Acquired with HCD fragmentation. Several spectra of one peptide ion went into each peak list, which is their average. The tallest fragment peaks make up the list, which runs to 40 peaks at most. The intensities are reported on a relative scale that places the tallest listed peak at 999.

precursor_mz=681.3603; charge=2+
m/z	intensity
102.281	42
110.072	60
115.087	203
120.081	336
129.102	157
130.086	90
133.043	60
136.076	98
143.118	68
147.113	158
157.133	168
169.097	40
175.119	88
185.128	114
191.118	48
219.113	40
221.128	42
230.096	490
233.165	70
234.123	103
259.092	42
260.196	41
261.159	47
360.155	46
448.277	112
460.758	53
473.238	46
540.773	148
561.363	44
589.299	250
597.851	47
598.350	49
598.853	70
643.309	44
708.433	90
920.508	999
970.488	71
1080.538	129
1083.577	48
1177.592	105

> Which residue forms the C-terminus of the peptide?
K, that is, lysine.

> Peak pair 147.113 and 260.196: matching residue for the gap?
Gap: 113.083 | Match: leucine or isoleucine (L/I) | Residue mass: 113.084

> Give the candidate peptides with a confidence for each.
IAPC(cam)PDFISTLK
ID confidence: confident

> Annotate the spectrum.
120.081 F immonium, 129.102 y1-H2O, 130.086 y1-NH3, 133.043 C(cam) immonium, 147.113 y1, 157.133 a2, 169.097 int(AP), 185.128 b2, 233.165 int(FI-CO), 260.196 y2, 261.159 int(FI), 360.155 int(PDF), 448.277 y4, 460.758 y8^2+, 473.238 int(PDFI), 540.773 y9^2+, 561.363 y5, 589.299 y10^2+, 708.433 y6, 920.508 y8, 1080.538 y9, 1177.592 y10

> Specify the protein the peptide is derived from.
Putative aminohydrolase SsnA (ssnA, Q46812), residues 77 to 88.

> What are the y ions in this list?
y1, y2, y4, y5, y6, y8, y9 and y10.

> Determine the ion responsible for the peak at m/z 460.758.
mz=460.758; ion=y8^2+; description=the last 8 residues (PDFISTLK), charge 2+